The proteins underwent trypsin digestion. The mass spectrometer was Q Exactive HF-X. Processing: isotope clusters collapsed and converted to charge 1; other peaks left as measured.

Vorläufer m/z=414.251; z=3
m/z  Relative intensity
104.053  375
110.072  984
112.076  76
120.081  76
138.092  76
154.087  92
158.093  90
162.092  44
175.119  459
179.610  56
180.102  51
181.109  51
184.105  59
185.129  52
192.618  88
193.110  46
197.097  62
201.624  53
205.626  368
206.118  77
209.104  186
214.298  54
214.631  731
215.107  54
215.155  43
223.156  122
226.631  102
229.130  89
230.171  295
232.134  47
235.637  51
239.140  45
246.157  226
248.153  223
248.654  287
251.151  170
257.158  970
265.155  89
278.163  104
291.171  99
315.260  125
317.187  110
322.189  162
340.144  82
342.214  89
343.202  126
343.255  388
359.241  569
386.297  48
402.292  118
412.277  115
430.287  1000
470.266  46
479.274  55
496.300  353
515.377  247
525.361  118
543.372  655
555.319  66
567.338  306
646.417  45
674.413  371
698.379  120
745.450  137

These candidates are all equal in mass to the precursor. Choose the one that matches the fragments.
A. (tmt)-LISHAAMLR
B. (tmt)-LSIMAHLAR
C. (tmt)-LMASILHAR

B, (tmt)-LSIMAHLAR.

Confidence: secure, 99%
Ion assignments: 104.053 imm(M), 110.072 imm(H), 158.093 y(1)-17, 175.119 y(1), 181.109 internal AH-28, 185.129 internal LA, 209.104 internal AH, 223.156 internal HL-28, 229.130 y(2)-17, 230.171 cleaved tag, 246.157 y(2), 248.654 y(4)^2+, 251.151 internal HL, 315.260 a(1), 322.189 internal AHL, 340.144 internal MAH, 342.214 y(3)-17, 343.255 b(1), 359.241 y(3), 402.292 a(2), 412.277 b(2)-18, 430.287 b(2), 479.274 y(4)-17, 496.300 y(4), 515.377 a(3), 525.361 b(3)-18, 543.372 b(3), 567.338 y(5), 646.417 a(4), 674.413 b(4), 698.379 y(6), 745.450 b(5)